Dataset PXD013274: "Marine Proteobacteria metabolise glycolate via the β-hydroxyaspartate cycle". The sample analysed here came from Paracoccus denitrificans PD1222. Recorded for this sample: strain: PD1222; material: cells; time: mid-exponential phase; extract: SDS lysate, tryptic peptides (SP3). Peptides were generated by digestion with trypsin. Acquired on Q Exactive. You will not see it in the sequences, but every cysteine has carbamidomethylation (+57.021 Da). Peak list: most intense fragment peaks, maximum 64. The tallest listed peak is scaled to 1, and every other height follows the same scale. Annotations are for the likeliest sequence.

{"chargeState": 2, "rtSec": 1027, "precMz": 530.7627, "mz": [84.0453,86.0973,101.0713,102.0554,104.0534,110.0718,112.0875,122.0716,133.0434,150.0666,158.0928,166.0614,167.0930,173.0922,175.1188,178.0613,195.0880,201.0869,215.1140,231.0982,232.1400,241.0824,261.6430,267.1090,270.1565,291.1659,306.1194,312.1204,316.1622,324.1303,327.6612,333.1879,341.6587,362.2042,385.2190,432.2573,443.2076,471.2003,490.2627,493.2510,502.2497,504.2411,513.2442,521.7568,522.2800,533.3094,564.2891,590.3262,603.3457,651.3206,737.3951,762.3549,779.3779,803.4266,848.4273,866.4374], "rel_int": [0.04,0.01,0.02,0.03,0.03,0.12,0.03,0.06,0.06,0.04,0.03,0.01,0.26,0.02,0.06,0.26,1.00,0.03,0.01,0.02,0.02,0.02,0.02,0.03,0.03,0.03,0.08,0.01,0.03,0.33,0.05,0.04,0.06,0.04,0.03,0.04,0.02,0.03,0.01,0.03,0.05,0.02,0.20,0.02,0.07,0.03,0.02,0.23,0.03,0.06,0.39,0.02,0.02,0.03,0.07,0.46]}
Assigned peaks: 175.1188 y1 +R, 232.1400 y2 +G, 333.1879 y3 +T, 432.2573 y4 +V, 533.3094 y5 +T, 590.3262 y6 +G, 737.3951 y7 +F, 866.4374 y8 +E, 502.2497 y9 2+ +H, 195.0880 b2 +GH, 324.1303 b3 +E, 471.2003 b4 +F, 158.0928 y1-NH3, 215.1140 y2-NH3, 316.1622 y3-NH3, 848.4273 y8-H2O, 493.2510 y9-H2O 2+, 306.1194 b3-H2O, 167.0930 a2, 443.2076 a4, 521.7568 precursor-H2O 2+, 267.1090 internal HE, 84.0453 imm(E-H2O), 102.0554 imm(E), 110.0718 imm(H), 112.0875 imm(R-NH3)
Call: GHEFGTVTGR
Conf.: 0.99
Other candidates: none in contention
Modifications: none | Calculated monoisotopic mass: 1059.5098 Da | Mass error: +1.0 ppm | Intensity explained: 72% | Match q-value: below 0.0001 | Protein: Adenylosuccinate synthetase (purA, A1AZM1) | Residues: 294-303 | Order not shown by the fragments: none
Probable second peptide in the scan: RVEHCMQSAFNGR/3 at m/z 531.25, with 385.2190 b3, 522.2800 b4, 564.2891 y5, 651.3206 y6, 779.3779 y7